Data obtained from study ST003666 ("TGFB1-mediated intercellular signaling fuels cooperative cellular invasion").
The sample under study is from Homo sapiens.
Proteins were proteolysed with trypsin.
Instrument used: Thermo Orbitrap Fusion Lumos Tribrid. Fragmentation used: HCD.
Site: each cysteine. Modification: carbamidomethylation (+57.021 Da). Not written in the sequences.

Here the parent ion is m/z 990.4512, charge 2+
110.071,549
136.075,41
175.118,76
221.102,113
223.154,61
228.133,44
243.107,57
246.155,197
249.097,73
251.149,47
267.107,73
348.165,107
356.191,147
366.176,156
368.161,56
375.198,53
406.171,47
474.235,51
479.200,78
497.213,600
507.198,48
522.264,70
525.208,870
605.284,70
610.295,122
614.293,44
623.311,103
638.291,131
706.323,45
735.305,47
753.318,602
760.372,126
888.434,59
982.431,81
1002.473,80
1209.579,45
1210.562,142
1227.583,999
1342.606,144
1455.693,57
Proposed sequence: [-17.0265]-QFEHLDPQNQHTFEAR (prob. 0.99)
Calculated monoisotopic mass: 1978.8922 Da
Precursor error: -2.2 ppm
Backbone bonds with an ion: 11 of 15
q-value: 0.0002
Protein match: Nucleobindin-1 (NUCB1, Q02818)
Species: Homo sapiens
Explained peaks:
110.071,549 [Imm-H]
136.075,41 [unknown]
175.118,76 [y1]
221.102,113 [unknown]
223.154,61 [int(HL-CO)]
228.133,44 [unknown]
243.107,57 [int(QN)]
246.155,197 [y2]
249.097,73 [int(EH-H2O)]
251.149,47 [int(HL)]
267.107,73 [int(EH)]
348.165,107 [unknown]
356.191,147 [unknown]
366.176,156 [int(HLD)]
368.161,56 [unknown]
375.198,53 [y3]
406.171,47 [unknown]
474.235,51 [unknown]
479.200,78 [unknown]
497.213,600 [a4]
507.198,48 [b4-H2O]
522.264,70 [y4]
525.208,870 [b4]
605.284,70 [y10-H2O(2+)]
610.295,122 [a5]
614.293,44 [y10(2+)]
623.311,103 [y5]
638.291,131 [b5]
706.323,45 [int(PQNQHT)]
735.305,47 [b6-H2O]
753.318,602 [b6]
760.372,126 [y6]
888.434,59 [y7]
982.431,81 [unknown]
1002.473,80 [y8]
1209.579,45 [y10-H2O]
1210.562,142 [y10-NH3]
1227.583,999 [y10]
1342.606,144 [y11]
1455.693,57 [y12]